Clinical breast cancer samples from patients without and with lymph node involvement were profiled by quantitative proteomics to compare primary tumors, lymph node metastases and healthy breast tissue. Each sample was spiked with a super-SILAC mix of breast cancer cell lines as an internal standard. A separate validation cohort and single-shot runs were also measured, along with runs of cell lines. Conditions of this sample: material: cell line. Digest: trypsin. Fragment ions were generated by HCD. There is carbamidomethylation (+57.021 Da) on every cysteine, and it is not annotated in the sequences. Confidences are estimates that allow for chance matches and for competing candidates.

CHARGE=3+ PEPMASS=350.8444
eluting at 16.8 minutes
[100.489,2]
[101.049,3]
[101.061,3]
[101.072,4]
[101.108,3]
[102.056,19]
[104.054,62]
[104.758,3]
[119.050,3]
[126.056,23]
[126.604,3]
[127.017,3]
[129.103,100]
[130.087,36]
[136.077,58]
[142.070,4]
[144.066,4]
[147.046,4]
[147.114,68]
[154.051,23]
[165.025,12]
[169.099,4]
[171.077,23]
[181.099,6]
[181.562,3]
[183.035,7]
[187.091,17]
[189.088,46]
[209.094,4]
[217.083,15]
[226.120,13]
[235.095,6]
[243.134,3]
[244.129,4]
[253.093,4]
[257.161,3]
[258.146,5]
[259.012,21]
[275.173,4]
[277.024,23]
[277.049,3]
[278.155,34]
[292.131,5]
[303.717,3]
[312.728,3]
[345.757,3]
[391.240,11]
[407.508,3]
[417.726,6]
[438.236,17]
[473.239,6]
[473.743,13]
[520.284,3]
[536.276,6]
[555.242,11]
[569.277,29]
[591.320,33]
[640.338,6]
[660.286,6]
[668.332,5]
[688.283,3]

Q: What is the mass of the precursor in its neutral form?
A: Taking the proton mass 1.00728 off the m/z and then multiplying by 3 gives 1049.511 Da.

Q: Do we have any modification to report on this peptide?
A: No, none.

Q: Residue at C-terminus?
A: K, that is, lysine.

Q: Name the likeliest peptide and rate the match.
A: SEDKAEIMK
Conf.: 99%

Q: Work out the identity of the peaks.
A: 129.103 is y1-18, 147.114 is y1, 104.054 is imm. M, 189.088 is a2, 130.087 is y1-17, 278.155 is y2, 591.320 is y5, 102.056 is imm. E, 217.083 is b2, 391.240 is y3, 417.726 is y7^2, 473.239 is y8-18^2, 660.286 is b6, 520.284 is y4, 101.108 is imm. K

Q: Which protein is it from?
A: RNA-binding protein 26 (RBM26, Q5T8P6), residues 767 to 775.

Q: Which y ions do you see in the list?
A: y1, y2, y3, y4, y5 and y7.

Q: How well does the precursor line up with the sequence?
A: Expected m/z 350.8427; deviation +4.8 ppm.